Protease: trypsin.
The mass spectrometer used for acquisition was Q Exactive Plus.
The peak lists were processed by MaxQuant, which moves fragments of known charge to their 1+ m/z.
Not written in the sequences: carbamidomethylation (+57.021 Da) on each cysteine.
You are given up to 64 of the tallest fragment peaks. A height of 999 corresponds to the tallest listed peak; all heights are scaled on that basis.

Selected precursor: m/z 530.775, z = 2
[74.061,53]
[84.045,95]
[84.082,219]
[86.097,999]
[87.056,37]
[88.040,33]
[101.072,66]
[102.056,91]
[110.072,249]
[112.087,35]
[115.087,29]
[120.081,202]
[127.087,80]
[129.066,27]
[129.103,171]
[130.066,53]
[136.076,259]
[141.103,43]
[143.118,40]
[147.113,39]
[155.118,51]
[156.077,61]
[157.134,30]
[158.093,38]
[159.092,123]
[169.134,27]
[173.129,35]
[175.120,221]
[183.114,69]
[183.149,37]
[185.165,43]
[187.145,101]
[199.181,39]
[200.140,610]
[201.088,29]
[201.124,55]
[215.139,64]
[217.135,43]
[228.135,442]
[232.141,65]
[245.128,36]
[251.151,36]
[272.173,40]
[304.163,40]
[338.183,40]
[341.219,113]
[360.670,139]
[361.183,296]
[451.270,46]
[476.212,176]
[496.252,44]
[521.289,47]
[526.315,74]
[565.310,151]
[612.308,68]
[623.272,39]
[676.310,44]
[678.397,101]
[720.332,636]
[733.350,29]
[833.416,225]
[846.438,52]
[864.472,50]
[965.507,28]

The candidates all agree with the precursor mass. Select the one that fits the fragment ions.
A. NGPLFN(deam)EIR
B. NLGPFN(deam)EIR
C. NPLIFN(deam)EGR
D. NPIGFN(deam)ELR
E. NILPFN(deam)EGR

Candidate E: NILPFN(deam)EGR. Ion matches (b and y): 1 for A, 3 for B, 5 for C, 1 for D and 9 for E.

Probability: 99%
Ions assigned: 86.097 (imm. L/I) | 720.332 (y6) | 200.140 (a2) | 228.135 (b2) | 361.183 (y3) | 833.416 (y7) | 175.120 (y1) | 120.081 (imm. F) | 476.212 (y4) | 360.670 (y6++) | 341.219 (b3) | 84.045 (imm. E-H2O) | 102.056 (imm. E) | 232.141 (y2) | 217.135 (PF-CO internal) | 158.093 (y1-NH3) | 87.056 (a1) | 245.128 (PF internal) | 112.087 (imm. R-NH3)